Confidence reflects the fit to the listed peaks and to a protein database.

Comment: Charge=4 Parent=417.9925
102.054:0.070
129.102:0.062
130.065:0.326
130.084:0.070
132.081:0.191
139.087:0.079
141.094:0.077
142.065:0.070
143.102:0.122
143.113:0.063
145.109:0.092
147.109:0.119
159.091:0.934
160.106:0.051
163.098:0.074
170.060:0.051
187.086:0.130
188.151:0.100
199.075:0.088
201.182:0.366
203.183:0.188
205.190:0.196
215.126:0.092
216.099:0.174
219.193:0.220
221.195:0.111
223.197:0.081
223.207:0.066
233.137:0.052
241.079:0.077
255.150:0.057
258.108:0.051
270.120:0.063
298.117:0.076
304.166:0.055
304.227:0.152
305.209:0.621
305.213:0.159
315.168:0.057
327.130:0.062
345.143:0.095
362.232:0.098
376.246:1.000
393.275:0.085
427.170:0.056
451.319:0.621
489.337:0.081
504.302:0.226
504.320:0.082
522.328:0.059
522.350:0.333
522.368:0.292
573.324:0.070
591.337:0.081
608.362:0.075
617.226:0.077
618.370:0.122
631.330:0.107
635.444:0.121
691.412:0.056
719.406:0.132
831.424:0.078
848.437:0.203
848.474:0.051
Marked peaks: {"376.25": "b1", "159.09": "Imm-W", "305.21": "tag ion", "451.32": "y1", "522.35": "y2", "504.30": "b2", "848.44": "b5", "719.41": "b4", "635.44": "y3", "591.34": "b3", "831.42": "b5-NH3", "102.05": "Imm-E", "573.32": "b3-H2O"}
Proposed sequence: (+304.21)-AQSQEWLAK(+304.21) (confidence 0.99)
Elemental formula: C61[13C]14H121N19[15N]2O21 | Monoisotopic mass: 1667.9456 Da | Intensity explained: 45% | Bond coverage: 8 of 8 | Order not fixed by the main ion series: none

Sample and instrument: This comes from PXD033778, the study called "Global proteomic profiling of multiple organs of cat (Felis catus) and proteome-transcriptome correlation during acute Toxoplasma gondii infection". The sample derives from Felis catus. Digestion was done with trypsin. The spectra were recorded on TripleTOF 5600.